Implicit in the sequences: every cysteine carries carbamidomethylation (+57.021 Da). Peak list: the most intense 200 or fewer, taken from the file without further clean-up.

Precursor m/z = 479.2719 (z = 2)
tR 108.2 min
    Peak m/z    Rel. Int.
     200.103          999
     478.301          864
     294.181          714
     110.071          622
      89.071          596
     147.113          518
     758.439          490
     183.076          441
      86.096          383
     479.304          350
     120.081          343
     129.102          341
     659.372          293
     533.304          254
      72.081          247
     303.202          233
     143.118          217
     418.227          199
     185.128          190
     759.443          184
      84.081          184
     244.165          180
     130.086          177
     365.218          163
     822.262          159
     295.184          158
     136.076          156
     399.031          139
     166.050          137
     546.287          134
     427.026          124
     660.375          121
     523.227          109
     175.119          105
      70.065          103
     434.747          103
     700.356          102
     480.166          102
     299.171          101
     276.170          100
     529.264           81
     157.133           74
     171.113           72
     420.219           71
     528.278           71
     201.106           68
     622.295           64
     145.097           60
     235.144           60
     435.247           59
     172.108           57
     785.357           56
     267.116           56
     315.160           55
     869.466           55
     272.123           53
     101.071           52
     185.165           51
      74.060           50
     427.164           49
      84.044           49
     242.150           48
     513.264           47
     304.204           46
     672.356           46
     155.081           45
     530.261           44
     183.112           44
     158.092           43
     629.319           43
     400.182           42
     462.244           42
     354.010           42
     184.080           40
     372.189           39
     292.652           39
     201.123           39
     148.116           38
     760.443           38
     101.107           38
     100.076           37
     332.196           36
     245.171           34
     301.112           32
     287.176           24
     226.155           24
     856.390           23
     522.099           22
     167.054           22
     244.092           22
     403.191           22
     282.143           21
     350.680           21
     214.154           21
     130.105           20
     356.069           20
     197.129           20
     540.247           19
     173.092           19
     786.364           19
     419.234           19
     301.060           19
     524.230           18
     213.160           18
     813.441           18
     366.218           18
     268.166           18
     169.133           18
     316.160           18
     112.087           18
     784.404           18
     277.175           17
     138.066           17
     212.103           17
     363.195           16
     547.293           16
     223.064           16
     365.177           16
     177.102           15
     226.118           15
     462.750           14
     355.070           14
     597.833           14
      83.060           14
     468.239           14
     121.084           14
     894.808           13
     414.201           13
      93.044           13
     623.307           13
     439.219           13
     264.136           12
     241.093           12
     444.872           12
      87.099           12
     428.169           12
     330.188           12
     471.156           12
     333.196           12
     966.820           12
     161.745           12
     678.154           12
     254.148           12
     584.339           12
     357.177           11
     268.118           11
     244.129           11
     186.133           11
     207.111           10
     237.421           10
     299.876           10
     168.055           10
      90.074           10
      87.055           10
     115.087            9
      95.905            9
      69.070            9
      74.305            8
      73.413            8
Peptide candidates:
1. AQVIQDGVK [99%]
Modified residues: none; Elemental formula: C41H72N12O14; Calculated mass: 956.5291 Da; Precursor error: +0.2 ppm; Order not fixed by the main ion series: A1-Q2, G7-V8
Fragment annotation: 72.08 V immonium, 84.04 Q-NH3 immonium, 84.08 K-NH3 immonium, 86.10 L/I immonium, 87.10 L/I immonium iso1, 101.07 Q immonium, 101.11 K immonium, 129.10 y1-H2O, 130.09 y1-NH3, 130.11 y1-H2O iso1, 147.11 y1, 148.12 y1 iso1, 172.11 a2, 183.08 b2-NH3, 184.08 b2-NH3 iso1, 200.10 b2, 201.11 b2 iso1, 272.12 int. DGV, 282.14 b3-NH3, 299.17 b3, 301.11 int. QDG, 303.20 y3, 304.20 y3 iso1, 330.19 y6++, 357.18 int. IQD, 400.18 int. QDGV, 414.20 int. IQDG, 418.23 y4, 419.23 y4 iso1, 434.75 y8-H2O++, 435.25 y8-H2O++ iso1, 528.28 y5-H2O, 529.26 y5-NH3, 546.29 y5, 547.29 y5 iso1, 659.37 y6, 660.38 y6 iso1, 758.44 y7, 759.44 y7 iso1, 760.44 y7 iso2, 869.47 y8-NH3
Apparently also in the isolation window: VAYVCSTR (2+), giving 171.11 b2, 175.12 y1, 363.20 y3, 523.23 y4, 622.30 y5, 785.36 y6

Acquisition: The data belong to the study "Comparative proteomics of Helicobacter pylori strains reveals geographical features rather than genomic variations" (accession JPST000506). Experimental condition: organism: Helicobacter pylori. The protease here was trypsin.